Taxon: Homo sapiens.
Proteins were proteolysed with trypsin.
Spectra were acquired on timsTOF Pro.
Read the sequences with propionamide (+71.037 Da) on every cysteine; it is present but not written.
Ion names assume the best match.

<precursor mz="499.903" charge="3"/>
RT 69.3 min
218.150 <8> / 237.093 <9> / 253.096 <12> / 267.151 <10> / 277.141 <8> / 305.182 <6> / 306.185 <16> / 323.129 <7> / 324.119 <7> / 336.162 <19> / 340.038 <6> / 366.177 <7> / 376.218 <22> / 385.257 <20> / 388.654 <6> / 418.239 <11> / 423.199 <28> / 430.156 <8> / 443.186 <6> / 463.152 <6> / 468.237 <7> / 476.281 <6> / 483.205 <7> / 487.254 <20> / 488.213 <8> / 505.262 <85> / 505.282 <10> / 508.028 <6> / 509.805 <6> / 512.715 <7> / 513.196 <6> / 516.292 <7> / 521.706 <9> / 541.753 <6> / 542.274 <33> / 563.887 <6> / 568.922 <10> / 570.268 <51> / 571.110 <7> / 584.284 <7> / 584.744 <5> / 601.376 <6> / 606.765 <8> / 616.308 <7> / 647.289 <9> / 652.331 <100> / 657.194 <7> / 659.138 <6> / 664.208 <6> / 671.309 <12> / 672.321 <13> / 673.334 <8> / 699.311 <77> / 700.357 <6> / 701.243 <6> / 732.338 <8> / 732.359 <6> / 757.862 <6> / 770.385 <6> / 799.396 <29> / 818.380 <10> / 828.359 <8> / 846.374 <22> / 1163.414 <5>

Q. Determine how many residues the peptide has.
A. 13 amino acid residues.

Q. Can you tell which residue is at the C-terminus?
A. Lysine [K].

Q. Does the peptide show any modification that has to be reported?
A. No, none.

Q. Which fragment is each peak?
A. 218.150 y2 | 305.182 y3 | 376.218 y4 | 505.262 y5 | 652.331 y6 | 799.396 y7 | 253.096 b2 | 366.177 b3 | 423.199 b4 | 570.268 b5 | 699.311 b6 | 846.374 b7 | 487.254 y5-H2O | 828.359 b7-H2O | 542.274 a5 | 818.380 a7

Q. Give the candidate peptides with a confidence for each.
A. DHLGFEFFEASAK (confident)

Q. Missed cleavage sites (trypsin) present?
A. None were missed.

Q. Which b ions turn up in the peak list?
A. b2, b3, b4, b5, b6 and b7.